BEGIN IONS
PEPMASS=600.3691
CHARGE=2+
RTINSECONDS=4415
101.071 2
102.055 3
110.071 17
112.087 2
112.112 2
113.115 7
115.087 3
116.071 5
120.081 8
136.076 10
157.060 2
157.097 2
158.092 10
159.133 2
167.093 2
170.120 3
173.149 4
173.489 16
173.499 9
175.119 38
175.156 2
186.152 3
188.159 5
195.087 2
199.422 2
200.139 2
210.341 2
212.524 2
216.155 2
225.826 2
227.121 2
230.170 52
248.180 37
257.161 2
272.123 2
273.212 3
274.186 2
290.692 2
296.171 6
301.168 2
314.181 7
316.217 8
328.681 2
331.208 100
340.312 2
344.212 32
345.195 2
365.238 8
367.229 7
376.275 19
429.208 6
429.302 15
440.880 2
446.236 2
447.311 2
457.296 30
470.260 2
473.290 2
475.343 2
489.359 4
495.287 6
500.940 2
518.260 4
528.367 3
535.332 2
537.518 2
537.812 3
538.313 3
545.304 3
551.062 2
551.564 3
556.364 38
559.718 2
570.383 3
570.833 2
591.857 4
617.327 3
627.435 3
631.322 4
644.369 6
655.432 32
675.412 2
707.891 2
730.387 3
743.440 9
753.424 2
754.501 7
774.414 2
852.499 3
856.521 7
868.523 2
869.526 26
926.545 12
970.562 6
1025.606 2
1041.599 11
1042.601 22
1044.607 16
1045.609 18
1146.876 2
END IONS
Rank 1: [TMT6plex]-NIVVVDGVR
Probability correct: 0.99
Mods: a TMT 6/10/11-plex tag on the N-terminus
Calculated mass: 1198.7237 Da
Mass error: -0.0 ppm
Backbone bonds with an ion: 8 of 8
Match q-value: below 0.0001
Stretches of unproven order: none
Ion assignments: 175.119 = y1 +R, 274.186 = y2 +V, 331.208 = y3 +G, 446.236 = y4 +D, 545.304 = y5 +V, 644.369 = y6 +V, 743.440 = y7 +V, 856.521 = y8 +I, 344.212 = b1 +[TMT6plex]-N, 457.296 = b2 +I, 556.364 = b3 +V, 655.432 = b4 +V, 754.501 = b5 +V, 869.526 = b6 +D, 926.545 = b7 +G, 158.092 = y1-NH3, 257.161 = y2-NH3, 314.181 = y3-NH3, 429.208 = y4-NH3, 852.499 = b6-NH3, 316.217 = a1, 429.302 = a2, 528.367 = a3, 627.435 = a4, 591.857 = precursor-NH3^2+, 157.097 = internal GV, 272.123 = internal VDG, 112.087 = imm(R-NH3), 230.170 = whole tag

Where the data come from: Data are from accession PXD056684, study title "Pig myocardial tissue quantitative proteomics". The sample was obtained from Sus scrofa domesticus. Proteins were subjected to digestion with trypsin. Spectra were acquired by HCD fragmentation; the instrument was Orbitrap Fusion.